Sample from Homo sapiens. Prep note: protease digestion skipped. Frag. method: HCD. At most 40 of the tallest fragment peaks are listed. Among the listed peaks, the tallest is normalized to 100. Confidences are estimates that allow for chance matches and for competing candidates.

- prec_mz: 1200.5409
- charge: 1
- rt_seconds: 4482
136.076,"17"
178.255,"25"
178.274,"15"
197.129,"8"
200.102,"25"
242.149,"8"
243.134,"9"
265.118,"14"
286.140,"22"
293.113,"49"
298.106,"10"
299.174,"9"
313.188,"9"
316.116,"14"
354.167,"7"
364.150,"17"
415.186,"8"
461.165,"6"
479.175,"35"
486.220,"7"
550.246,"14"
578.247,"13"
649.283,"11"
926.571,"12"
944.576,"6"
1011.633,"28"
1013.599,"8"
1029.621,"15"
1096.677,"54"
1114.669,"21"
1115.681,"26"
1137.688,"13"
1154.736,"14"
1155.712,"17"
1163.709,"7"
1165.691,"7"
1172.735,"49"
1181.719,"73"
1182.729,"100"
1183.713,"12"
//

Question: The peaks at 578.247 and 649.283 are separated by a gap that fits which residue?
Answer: Observed difference: 71.036. Matching residue: alanine (A). Residue mass: 71.037.

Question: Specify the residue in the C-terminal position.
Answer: Tyrosine (Y).

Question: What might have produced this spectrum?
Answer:
- YEADVAQLEY - 99%

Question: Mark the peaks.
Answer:
  293.113 b(2)
  364.150 b(3)
  479.175 b(4)
  578.247 b(5)
  649.283 b(6)
  265.118 a(2)
  550.246 a(5)
  136.076 Y immonium

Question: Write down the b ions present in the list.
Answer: b2, b3, b4, b5 and b6.

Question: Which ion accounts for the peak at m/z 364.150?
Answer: The signal at m/z 364.150 is annotated b(3): the first 3 residues (YEA), charge 1+.

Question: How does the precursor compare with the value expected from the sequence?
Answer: Expected m/z 1200.5419; deviation -0.8 ppm.

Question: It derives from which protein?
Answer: Nardilysin (NRDC, O43847), residues 741 to 750.